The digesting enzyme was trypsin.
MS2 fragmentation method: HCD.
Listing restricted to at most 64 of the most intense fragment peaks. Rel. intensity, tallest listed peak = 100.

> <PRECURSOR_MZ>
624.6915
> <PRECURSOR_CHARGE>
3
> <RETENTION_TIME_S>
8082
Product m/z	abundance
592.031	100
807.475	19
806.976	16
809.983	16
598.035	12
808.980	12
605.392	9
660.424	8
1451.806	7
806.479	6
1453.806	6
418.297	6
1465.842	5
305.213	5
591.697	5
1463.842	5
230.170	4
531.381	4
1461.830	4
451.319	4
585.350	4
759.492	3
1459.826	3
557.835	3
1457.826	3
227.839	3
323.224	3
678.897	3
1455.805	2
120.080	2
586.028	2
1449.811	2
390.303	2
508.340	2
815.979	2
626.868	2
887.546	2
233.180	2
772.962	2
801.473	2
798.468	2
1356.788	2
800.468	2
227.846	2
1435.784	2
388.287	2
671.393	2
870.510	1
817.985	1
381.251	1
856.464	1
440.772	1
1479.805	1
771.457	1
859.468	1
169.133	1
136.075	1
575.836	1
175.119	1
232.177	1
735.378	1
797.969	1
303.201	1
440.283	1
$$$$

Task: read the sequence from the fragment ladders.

Precursor neutral mass is 1871.053 Da (m/z 624.6915, charge state 3+).

y fragments, read from the C-terminus, starting with one water and one proton (19.018):
y1 451.319: +432.301 = K(+304.21)
y2 508.340: +57.021 = G
y3 605.392: +97.052 = P
Delta (MH+ - last y): 1266.67 = a stretch that the mass alone does not identify

Start at 1.007 (a proton) and follow the b series from the N-terminus:
b1 418.297: +417.290 = L/I with the terminal +304.21
b2 531.381: +113.084 = L/I
b3 660.424: +129.043 = E
b4 759.492: +99.068 = V
b5 887.546: +128.054 = Q

b 887.546 plus y 605.392 differs from the neutral mass plus two protons by 380.13 = a stretch that the mass alone does not identify

Result: (tmtpro)-LLEVQ[380.13]PGK(tmtpro), incomplete where a mass is shown. Any L could be I.

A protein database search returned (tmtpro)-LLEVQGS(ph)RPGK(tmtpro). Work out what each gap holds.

380.13 = GS(ph)R (calculated 380.121)
Its calculated mass is 1871.053 Da, and the precursor gives 1871.053.

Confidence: secure
Matched peaks: 303.201 y3++; 305.213 whole tag; 381.251 y4++; 390.303 a1; 418.297 b1; 451.319 y1; 508.340 y2; 531.381 b2; 557.835 y8-H3PO4++; 585.350 b8-H3PO4++; 592.031 precursor-H3PO4+++; 605.392 y3; 660.424 b3; 678.897 y10-H3PO4++; 759.492 b4; 887.546 b5; 1356.788 y10-H3PO4